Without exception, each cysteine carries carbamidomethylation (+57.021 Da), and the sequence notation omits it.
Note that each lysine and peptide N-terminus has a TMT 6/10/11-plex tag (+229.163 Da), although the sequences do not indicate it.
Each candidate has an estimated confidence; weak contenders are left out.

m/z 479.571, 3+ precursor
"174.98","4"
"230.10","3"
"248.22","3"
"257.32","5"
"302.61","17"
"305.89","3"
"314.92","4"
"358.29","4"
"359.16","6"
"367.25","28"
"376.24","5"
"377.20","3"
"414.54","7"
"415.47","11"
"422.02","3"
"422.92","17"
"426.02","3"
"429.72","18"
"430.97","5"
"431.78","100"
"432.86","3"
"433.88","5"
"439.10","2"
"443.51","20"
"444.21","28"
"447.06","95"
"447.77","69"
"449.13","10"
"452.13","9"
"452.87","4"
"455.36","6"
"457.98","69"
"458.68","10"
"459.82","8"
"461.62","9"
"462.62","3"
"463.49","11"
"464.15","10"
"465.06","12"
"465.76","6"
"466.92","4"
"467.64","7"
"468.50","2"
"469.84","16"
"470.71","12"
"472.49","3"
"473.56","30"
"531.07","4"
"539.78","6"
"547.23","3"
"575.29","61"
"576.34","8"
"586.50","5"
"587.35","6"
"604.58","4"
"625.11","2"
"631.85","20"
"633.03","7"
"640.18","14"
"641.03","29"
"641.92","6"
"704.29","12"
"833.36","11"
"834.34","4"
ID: ETDEELCRR
Confidence in the match: confident
Modified residues: only the fixed ones | Matched intensity: 32% | Bonds covered: 5 of 8 | Protein match: Na(+)/H(+) exchange regulatory cofactor NHE-RF2 (Nherf2, Q9JHL1) | Organism: Mus musculus
Marked peaks: 174.98 [y1] | 302.61 [y4^2] | 359.16 [b1] | 367.25 [y5^2] | 422.92 [y6-18^2] | 431.78 [y6^2] | 539.78 [y8^2] | 547.23 [a3] | 575.29 [b3] | 576.34 [b3 M+1] | 631.85 [b8^2] | 704.29 [b4] | 833.36 [b5] | 834.34 [b5 M+1]

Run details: Source organism: Mus musculus. Enzyme: trypsin. Acquisition details: instrument Orbitrap Fusion Lumos, fragmentation CID. Fragment tolerance: 0.5 m/z.